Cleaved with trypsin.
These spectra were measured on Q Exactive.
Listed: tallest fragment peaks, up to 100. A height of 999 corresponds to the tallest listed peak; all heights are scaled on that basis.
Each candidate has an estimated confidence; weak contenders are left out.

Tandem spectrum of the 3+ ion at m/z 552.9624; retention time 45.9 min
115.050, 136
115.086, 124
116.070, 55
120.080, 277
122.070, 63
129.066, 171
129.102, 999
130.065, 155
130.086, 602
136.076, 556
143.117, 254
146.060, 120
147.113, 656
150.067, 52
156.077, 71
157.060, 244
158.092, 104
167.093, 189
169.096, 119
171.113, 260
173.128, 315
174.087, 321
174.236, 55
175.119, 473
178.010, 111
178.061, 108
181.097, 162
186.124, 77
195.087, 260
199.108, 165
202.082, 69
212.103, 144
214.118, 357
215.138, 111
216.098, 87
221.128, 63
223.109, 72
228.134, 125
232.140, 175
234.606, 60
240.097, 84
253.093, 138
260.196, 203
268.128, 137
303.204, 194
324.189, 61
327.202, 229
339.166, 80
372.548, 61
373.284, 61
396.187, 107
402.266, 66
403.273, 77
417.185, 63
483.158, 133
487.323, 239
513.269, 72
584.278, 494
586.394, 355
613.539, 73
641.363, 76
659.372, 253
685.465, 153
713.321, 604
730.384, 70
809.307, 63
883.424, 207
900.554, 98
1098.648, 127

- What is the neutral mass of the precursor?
  Mass (neutral) 1655.865 Da, computed as (m/z − 1.00728) × 3.

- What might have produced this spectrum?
  NSYGHPTSQVVNLLK, 0.99

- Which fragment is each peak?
  * 129.102 = y1-H2O
* 130.086 = y1-NH3
* 136.076 = Y immonium
* 147.113 = y1
* 174.087 = a2
* 202.082 = b2
* 260.196 = y2
* 327.202 = int. QVV
* 373.284 = y3
* 487.323 = y4
* 513.269 = int. PTSQV
* 586.394 = y5
* 685.465 = y6
* 900.554 = y8
* 1098.648 = y10

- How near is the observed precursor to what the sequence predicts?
  A theoretical m/z of 552.9616 puts the error at +1.4 ppm.

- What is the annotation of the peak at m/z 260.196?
  The ion y2 accounts for m/z 260.196: the last 2 residues (LK), charge 1+.

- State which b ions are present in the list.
  b2.

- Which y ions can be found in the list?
  y1, y2, y3, y4, y5, y6, y8 and y10.